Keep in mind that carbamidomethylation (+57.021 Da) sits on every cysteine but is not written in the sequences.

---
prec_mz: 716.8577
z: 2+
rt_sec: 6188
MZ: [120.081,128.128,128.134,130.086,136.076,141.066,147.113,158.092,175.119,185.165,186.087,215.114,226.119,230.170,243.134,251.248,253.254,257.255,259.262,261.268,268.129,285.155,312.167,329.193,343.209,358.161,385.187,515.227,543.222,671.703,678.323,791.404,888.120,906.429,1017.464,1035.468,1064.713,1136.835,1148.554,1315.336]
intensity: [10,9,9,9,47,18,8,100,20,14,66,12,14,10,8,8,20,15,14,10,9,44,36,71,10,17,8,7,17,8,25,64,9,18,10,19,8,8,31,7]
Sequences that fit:
1. NAVIEDIGYEPGR [confident]
Explained intensity: 71%
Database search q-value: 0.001
From protein: C1q domain-containing protein (MGAL_10B077825, A0A8B6EC23)
Position in protein: 66-78
Species: Mytilus galloprovincialis
Measured neutral mass: 1431.701 Da
Identified fragments: 158.092: a2+ | 329.193: y3+ | 186.087: b2+ | 791.404: y7+ | 136.076: Imm-Y | 285.155: b3+ | 312.167: y3-NH3+ | 1148.554: y10+ | 678.323: y6+ | 175.119: y1+ | 1035.468: y9+ | 906.429: y8+ | 358.161: int(IED) | 215.114: y2-NH3+ | 1017.464: y9-H2O+ | 268.129: b3-NH3+ | 243.134: int(IE)

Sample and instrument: organism=Mytilus galloprovincialis. Proteins were proteolysed with trypsin. The mass spectrometer was LTQ Orbitrap Elite.